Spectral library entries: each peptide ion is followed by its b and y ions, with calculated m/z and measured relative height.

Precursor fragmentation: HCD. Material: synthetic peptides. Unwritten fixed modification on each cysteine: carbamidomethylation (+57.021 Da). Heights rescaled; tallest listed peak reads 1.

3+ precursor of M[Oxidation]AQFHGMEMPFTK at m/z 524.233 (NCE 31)
(147.113,0.54) y(1)
(219.080,0.09) b(2)
(246.644,0.25) y(4)++
(248.160,0.47) y(2)
(347.138,0.11) b(3)
(395.229,0.15) y(3)
(474.689,0.06) b(8)++
(492.282,1.00) y(4)
(494.207,0.15) b(4)
(539.246,0.31) y(9)++
(612.781,0.18) y(10)++
(623.322,0.30) y(5)
(676.810,0.11) y(11)++
(712.328,0.29) y(12)++
(752.365,0.28) y(6)
(883.405,0.13) y(7)
(940.427,0.54) y(8)
(1077.486,0.05) y(9)

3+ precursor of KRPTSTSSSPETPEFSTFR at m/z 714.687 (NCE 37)
(175.119,0.16) y(1)
(285.203,0.05) b(2)
(322.187,0.04) y(2)
(379.711,0.02) b(7)++
(423.227,0.05) b(8)++
(423.235,0.05) y(3)
(442.219,0.16) y(7)++
(466.743,0.02) b(9)++
(492.743,0.04) y(8)++
(510.267,0.14) y(4)
(515.270,0.02) b(10)++
(570.336,0.02) b(5)
(579.791,0.03) b(11)++
(605.791,0.01) y(10)++
(630.315,0.03) b(12)++
(657.336,0.40) y(5)
(671.383,0.03) b(6)
(758.416,0.04) b(7)
(786.378,0.21) y(6)
(845.448,0.06) b(8)
(883.431,1.00) y(7)
(932.480,0.20) b(9)
(984.471,0.24) b(18)++
(984.479,0.24) y(8)
(1113.521,0.12) y(9)
(1158.575,0.08) b(11)
(1210.574,0.20) y(10)
(1259.623,0.02) b(12)
(1297.606,0.02) y(11)

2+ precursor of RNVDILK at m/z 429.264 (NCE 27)
(147.113,0.58) y(1)
(243.127,0.03) b(4)++
(260.197,0.21) y(2)
(271.151,0.01) b(2)
(299.669,0.01) b(5)++
(370.220,0.02) b(3)
(373.281,0.20) y(3)
(485.247,0.97) b(4)
(488.308,0.01) y(4)
(587.376,0.01) y(5)
(598.331,1.00) b(5)
(701.419,0.02) y(6)
(711.415,0.76) b(6)

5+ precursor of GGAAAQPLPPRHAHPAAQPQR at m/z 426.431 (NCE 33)
(115.050,0.11) b(2)
(175.119,0.44) y(1)
(186.087,0.50) b(3)
(200.619,0.21) y(3)++
(257.124,0.63) b(4)
(300.167,0.32) y(5)++
(303.178,0.09) y(2)
(328.162,0.58) b(5)
(384.212,0.51) y(7)++
(400.230,0.74) y(3)
(456.220,0.13) b(6)
(488.260,0.66) y(9)++
(488.264,0.66) y(13)+++
(508.785,0.25) b(11)++
(553.273,0.15) b(7)
(599.326,0.39) y(5)
(670.363,0.27) y(6)
(683.366,0.25) y(12)++
(731.892,1.00) y(13)++
(767.416,0.64) y(7)
(788.434,0.12) y(14)++

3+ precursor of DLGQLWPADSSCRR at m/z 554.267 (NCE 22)
(175.119,0.01) y(1)
(229.118,0.21) b(2)
(286.140,0.04) b(3)
(333.161,0.02) y(5)++
(414.198,0.08) b(4)
(474.719,0.23) y(8)++
(527.282,0.08) b(5)
(567.759,0.53) y(9)++
(624.301,0.53) y(10)++
(665.315,0.02) y(5)
(688.330,0.11) y(11)++
(713.362,0.03) b(6)
(716.841,1.00) y(12)++
(996.479,0.01) b(9)

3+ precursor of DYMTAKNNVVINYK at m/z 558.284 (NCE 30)
(147.113,0.45) y(1)
(269.155,0.05) y(4)++
(279.098,0.54) b(2)
(310.176,0.22) y(2)
(318.689,0.06) y(5)++
(424.219,0.25) y(3)
(469.705,0.08) b(8)++
(537.303,0.51) y(4)
(546.314,0.30) y(9)++
(581.833,0.24) y(10)++
(632.356,0.68) y(11)++
(636.372,1.00) y(5)
(697.877,0.94) y(12)++
(735.440,0.08) y(6)
(849.483,0.08) y(7)
(938.404,0.28) b(8)
(963.526,0.14) y(8)

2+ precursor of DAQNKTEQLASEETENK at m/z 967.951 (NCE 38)
(147.113,0.24) y(1)
(187.071,0.43) b(2)
(261.156,1.00) y(2)
(315.130,0.38) b(3)
(390.198,0.25) y(3)
(429.173,0.32) b(4)
(458.212,0.03) b(8)++
(491.246,0.66) y(4)
(557.268,0.12) b(5)
(620.289,0.34) y(5)
(658.310,0.28) b(12)++
(658.315,0.28) b(6)
(749.331,0.18) y(6)
(753.868,0.08) y(13)++
(787.358,0.18) b(7)
(836.363,0.55) y(7)
(907.400,0.54) y(8)
(915.417,0.19) b(8)
(1020.484,0.29) y(9)
(1028.501,0.11) b(9)
(1099.538,0.08) b(10)
(1148.543,0.11) y(10)
(1277.586,0.18) y(11)
(1378.633,0.24) y(12)
(1506.728,0.03) y(13)

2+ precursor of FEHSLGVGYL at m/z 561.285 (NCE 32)
(132.102,0.69) y(1)
(277.118,0.02) b(2)
(295.165,0.37) y(2)
(352.187,0.03) y(3)
(385.695,0.01) b(7)++
(414.177,0.24) b(3)
(501.209,0.28) b(4)
(614.293,0.19) b(5)
(671.315,0.47) b(6)
(770.383,0.36) b(7)
(827.405,1.00) b(8)
(845.452,0.01) y(8)
(990.468,0.18) b(9)

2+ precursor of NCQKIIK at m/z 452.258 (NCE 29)
(147.113,1.00) y(1)
(260.197,0.46) y(2)
(275.081,0.26) b(2)
(322.663,0.02) b(5)++
(373.281,0.17) y(3)
(395.236,0.62) y(6)++
(403.139,0.17) b(3)
(501.376,0.17) y(4)
(531.234,0.15) b(4)
(629.434,0.38) y(5)
(644.318,0.49) b(5)
(757.403,0.23) b(6)
(789.465,0.28) y(6)